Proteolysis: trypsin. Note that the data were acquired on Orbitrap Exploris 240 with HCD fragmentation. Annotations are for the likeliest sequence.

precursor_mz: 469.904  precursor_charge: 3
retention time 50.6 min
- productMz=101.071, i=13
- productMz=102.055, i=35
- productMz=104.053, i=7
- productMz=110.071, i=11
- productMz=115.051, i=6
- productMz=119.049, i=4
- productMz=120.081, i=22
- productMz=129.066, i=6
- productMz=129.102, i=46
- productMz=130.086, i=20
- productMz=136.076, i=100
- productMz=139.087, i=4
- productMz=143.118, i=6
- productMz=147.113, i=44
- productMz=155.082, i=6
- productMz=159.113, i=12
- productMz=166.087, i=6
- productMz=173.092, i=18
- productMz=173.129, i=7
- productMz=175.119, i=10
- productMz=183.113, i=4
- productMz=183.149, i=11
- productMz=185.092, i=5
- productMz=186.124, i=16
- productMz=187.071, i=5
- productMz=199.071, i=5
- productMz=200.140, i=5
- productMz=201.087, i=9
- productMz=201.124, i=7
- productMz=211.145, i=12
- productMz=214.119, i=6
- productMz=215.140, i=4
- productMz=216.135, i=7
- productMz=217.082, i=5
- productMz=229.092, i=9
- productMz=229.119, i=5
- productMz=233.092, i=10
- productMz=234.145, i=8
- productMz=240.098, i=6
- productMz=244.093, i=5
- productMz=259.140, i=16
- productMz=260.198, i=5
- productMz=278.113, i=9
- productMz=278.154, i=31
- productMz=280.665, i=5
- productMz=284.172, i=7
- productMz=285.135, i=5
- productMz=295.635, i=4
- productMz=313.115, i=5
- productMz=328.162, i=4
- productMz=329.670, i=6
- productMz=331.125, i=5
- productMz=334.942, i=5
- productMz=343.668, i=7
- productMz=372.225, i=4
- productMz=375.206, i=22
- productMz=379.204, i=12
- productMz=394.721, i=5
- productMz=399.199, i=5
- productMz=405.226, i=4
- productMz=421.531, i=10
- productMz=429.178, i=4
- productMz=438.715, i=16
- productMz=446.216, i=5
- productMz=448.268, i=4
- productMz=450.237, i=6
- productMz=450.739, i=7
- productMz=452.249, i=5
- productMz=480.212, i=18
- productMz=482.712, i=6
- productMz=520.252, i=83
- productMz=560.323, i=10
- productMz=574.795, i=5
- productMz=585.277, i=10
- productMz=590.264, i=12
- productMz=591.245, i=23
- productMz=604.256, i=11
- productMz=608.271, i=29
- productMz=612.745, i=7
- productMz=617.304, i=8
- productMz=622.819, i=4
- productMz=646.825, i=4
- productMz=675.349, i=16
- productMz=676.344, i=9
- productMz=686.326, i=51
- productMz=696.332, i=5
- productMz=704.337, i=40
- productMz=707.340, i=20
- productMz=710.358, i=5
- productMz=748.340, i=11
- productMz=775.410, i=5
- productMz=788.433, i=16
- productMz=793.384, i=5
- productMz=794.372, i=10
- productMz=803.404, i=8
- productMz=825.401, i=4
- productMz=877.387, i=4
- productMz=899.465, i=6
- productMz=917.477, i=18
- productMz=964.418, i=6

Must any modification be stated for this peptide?
Modifications to report: none.

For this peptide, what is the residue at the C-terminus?
Lysine, symbol K.

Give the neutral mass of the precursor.
1406.690 Da, where the mass equals 3 times (m/z − 1.00728).

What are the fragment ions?
147.113 [y1] | 278.154 [y2] | 375.206 [y3] | 560.323 [y5] | 280.665 [y5^2+] | 675.349 [y6] | 788.433 [y7] | 394.721 [y7^2+] | 622.819 [y11^2+] | 278.113 [b2] | 129.102 [y1-18] | 130.086 [y1-17] | 899.465 [y8-17] | 450.237 [y8-17^2+] | 101.071 [immonium Q] | 104.053 [immonium M] | 136.076 [immonium Y] | 450.739 [y8-17^2+ isotope]

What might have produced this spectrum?
YNDVQLDGKPMK (almost certain)

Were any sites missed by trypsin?
No missed sites.

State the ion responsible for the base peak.
The peak at m/z 136.076 is the ion immonium Y, which here means the immonium ion of tyrosine.